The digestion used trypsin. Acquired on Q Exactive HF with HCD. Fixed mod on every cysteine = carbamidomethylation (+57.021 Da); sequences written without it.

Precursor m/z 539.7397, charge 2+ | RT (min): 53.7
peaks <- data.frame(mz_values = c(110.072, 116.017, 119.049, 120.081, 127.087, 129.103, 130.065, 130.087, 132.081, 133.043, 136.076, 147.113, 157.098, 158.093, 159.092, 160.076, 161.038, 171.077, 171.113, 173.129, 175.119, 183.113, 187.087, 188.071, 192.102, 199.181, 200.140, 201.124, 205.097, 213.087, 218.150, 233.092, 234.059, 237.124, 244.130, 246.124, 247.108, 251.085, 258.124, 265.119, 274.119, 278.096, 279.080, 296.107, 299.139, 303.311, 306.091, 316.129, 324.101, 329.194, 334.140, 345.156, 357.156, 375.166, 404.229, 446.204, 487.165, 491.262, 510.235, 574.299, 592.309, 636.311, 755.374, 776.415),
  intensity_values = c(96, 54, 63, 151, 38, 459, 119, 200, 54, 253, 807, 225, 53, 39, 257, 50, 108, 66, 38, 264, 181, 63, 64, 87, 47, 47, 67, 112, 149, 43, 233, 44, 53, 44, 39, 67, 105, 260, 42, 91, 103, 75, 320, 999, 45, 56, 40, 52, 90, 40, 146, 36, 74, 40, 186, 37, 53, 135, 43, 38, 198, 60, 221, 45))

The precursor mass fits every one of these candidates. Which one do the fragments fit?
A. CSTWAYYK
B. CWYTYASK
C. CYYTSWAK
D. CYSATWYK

The peptide is CYYTSWAK (C). Counting the matched b and y ions gives 1 for A, 1 for B, 8 for C and 3 for D.

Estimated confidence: 0.99
Peak assignments:
- a2, 296.107
- imm. Y, 136.076
- y1-H2O, 129.103
- imm. W, 159.092
- a1, 133.043
- y2, 218.150
- y1, 147.113
- y6, 755.374
- y1-NH3, 130.087
- y5, 592.309
- y3, 404.229
- y4, 491.262
- y2-NH3, 201.124
- internal YT-H2O, 247.108
- internal SW, 274.119
- internal YT, 265.119
- b2, 324.101
- internal TSW-H2O, 357.156
- y2-H2O, 200.140
- internal SW-CO, 246.124
- b3, 487.165
- internal YT-CO, 237.124
- internal WA, 258.124
- b2-H2O, 306.091
- internal TSW, 375.166
- y5-H2O, 574.299
- internal TSWA, 446.204
- internal SWA, 345.156